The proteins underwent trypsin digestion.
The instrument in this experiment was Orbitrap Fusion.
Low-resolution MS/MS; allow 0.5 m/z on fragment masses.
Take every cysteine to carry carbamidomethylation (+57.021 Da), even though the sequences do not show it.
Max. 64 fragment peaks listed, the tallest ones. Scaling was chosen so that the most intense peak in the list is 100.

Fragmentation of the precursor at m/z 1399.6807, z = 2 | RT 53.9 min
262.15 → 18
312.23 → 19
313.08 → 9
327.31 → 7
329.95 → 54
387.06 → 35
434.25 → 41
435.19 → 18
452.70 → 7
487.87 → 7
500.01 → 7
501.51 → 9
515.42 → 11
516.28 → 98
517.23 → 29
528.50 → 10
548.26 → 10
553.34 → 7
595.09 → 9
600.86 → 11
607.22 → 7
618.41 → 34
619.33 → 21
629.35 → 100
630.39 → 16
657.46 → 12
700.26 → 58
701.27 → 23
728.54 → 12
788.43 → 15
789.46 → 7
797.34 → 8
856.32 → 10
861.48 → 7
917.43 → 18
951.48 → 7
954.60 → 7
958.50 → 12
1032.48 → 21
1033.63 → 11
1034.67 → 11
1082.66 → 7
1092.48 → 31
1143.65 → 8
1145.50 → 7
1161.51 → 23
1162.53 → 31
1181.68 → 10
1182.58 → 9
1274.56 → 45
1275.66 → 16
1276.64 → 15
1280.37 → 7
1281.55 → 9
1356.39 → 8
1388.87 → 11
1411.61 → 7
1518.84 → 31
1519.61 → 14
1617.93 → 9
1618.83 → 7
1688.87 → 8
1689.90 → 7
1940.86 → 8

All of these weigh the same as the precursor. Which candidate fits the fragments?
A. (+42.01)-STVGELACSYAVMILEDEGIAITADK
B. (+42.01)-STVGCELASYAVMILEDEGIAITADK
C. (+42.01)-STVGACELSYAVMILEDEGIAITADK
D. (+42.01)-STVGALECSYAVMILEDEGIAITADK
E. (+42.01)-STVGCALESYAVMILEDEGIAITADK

A
Counting the matched b and y ions gives 19 for A, 17 for B, 16 for C, 17 for D and 17 for E.

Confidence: 99%
Fragment matches: 262.15 [y2] | 434.25 [y4] | 618.41 [y6] | 788.43 [y8] | 917.43 [y9] | 1032.48 [y10] | 1161.51 [y11] | 1274.56 [y12] | 1518.84 [y14] | 1617.93 [y15] | 1688.87 [y16] | 329.95 [b3] | 387.06 [b4] | 516.28 [b5] | 629.35 [b6] | 700.26 [b7] | 1181.68 [b11] | 1280.37 [b12] | 1411.61 [b13] | 1143.65 [y11-H2O] | 312.23 [b3-H2O] | 1092.48 [b10-H2O] | 1082.66 [a10] | 517.23 [b5 M+1] | 630.39 [b6 M+1] | 701.27 [b7 M+1] | 789.46 [y8 M+1] | 1033.63 [y10 M+1] | 1182.58 [b11 M+1] | 1275.66 [y12 M+1] | 1618.83 [y15 M+1] | 1689.90 [y16 M+1]